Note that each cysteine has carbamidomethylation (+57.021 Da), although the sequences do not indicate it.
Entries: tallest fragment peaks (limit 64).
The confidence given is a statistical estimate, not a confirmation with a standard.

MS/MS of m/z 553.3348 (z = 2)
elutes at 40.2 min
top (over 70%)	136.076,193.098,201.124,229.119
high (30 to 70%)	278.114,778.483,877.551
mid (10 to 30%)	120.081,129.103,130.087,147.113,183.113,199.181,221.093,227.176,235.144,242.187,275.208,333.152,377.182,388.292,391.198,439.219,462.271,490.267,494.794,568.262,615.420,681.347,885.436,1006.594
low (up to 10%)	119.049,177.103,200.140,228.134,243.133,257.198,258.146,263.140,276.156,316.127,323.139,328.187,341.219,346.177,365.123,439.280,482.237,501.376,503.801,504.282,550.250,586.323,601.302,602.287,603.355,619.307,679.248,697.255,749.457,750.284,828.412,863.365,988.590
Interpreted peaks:
147.113 y1 +K
275.208 y2 +K
388.292 y3 +I
501.376 y4 +I
615.420 y5 +N
778.483 y6 +Y
877.551 y7 +V
439.280 y7 2+
1006.594 y8 +E
503.801 y8 2+
229.119 b2 +VE
328.187 b3 +V
129.103 y1-H2O
130.087 y1-NH3
257.198 y2-H2O
988.590 y8-H2O
494.794 y8-H2O 2+
201.124 a2
199.181 internal-II-CO
200.140 internal-NI-CO
227.176 internal-II
228.134 internal-NI
235.144 internal-VY-CO
242.187 internal-IK
263.140 internal-VY
278.114 internal-YN
341.219 internal-NII
377.182 internal-VYN
391.198 internal-YNI
490.267 internal-VYNI
504.282 internal-YNII
136.076 Y immonium
Best match: VEVYNIIKK
P(correct): 99%
PTMs: none
Calculated mass: 1104.6543 Da
Matched intensity: 69%
Backbone bonds with an ion: 8 of 8
Source protein: Serine hydroxymethyltransferase, cytosolic (SHMT1, P34896)
Location: 31-39
Taxon: Homo sapiens
Neutral mass: 1104.655 Da
Order not fixed by the main ion series: none

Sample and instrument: The sample comes from Homo sapiens. Method used for fragmentation: HCD.